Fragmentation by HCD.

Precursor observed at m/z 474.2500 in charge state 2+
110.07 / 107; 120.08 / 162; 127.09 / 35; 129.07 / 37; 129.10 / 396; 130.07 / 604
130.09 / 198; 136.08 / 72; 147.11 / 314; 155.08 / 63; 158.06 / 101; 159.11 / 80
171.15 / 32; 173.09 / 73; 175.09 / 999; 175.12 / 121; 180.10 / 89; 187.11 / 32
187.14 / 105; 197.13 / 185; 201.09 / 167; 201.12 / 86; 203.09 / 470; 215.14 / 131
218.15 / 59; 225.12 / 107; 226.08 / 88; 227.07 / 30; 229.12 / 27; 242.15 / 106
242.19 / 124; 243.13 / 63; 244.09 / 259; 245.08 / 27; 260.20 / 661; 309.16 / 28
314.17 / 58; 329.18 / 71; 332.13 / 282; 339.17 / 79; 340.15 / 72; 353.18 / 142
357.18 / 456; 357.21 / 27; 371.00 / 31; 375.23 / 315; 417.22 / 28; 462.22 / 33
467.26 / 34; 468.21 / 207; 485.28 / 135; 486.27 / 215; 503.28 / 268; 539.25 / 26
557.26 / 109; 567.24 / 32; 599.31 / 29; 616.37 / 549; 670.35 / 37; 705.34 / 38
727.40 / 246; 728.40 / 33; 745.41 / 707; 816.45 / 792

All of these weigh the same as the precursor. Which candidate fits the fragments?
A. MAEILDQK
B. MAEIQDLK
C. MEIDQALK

B
The number of matched b and y ions is 7 for A, 9 for B and 3 for C.

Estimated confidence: very strong, 99%
Fragment matches: 147.11 is y1, 260.20 is y2, 375.23 is y3, 503.28 is y4, 616.37 is y5, 745.41 is y6, 816.45 is y7, 203.09 is b2, 332.13 is b3, 129.10 is y1-H2O, 130.09 is y1-NH3, 242.19 is y2-H2O, 357.21 is y3-H2O, 485.28 is y4-H2O, 727.40 is y6-H2O, 175.09 is a2, 173.09 is internal AE-CO, 201.09 is internal AE, 201.12 is internal DL-CO, 215.14 is internal EI-CO, 225.12 is internal EI-H2O, 229.12 is internal DL, 242.15 is internal IQ, 243.13 is internal EI, 244.09 is internal QD, 314.17 is internal AEI, 357.18 is internal IQD